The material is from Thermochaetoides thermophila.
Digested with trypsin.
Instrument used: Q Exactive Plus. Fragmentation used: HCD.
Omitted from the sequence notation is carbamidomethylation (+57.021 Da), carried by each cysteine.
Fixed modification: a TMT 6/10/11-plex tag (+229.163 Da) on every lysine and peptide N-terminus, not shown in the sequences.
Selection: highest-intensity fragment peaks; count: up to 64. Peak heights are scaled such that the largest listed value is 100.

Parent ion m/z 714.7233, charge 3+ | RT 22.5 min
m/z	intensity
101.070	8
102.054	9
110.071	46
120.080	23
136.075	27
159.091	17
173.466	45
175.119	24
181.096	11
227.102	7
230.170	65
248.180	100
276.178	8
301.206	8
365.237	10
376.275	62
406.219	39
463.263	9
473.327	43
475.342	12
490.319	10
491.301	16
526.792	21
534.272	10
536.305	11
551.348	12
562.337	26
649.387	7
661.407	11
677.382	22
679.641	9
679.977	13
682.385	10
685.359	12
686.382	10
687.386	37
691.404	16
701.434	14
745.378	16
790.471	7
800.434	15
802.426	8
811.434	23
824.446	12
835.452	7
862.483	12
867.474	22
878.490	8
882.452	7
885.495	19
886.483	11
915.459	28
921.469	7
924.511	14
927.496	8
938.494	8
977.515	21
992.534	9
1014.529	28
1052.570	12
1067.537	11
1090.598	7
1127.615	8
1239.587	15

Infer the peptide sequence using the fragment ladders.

A precursor at m/z 714.7233 with charge 3+ means a neutral mass of 2141.148 Da.

From a start of water plus a proton (19.018), the y ions read from the C-terminal end:
y1 376.275: +357.257 = K(+229.16)
y2 491.301: +115.026 = D
y3 562.337: +71.036 = A
y4 661.407: +99.070 = V
y(n) 862.483: +201.076 = a gap consistent with N + S
y(n) 977.515: +115.032 = perhaps D
y(n) 1090.598: +113.083 = L/I
Delta mass, final y ion to intact peptide (MH+): 1051.56 = a gap, left open

Start at 1.007 (a proton) and follow the b series from the N-terminus:
b1 301.206: +300.199 = A with the terminal +229.16
b3 551.348: +250.142 = a gap consistent with H + L/I
b4 682.385: +131.037 = M
b5 811.434: +129.049 = E
b6 924.511: +113.077 = L/I
b7 1052.570: +128.059 = Q

Together the steps give A<250.142>MELQL<115.032><201.076>VADK, with each open stretch written as its mass. Mass does not tell L from I, so L stands for either.

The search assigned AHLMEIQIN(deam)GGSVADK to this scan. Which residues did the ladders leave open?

- HL: calculated 250.143, observed 250.142
- N(deam): calculated 115.027, observed 115.032
- GGS: calculated 201.075, observed 201.076
Calculated mass 2141.156 Da; observed 2141.148 Da.

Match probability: 0.99
Explained peaks: 230.170 whole tag, 376.275 y1, 110.071 imm H, 406.219 b5^2, 562.337 y3, 811.434 b5, 977.515 y8, 526.792 b7^2, 491.301 y2, 924.511 b6, 862.483 y7, 551.348 b3, 1052.570 b7, 661.407 y4, 682.385 b4, 102.054 imm E, 301.206 b1, 101.070 imm Q, 276.178 b3^2, 921.469 y15^2, 1090.598 y9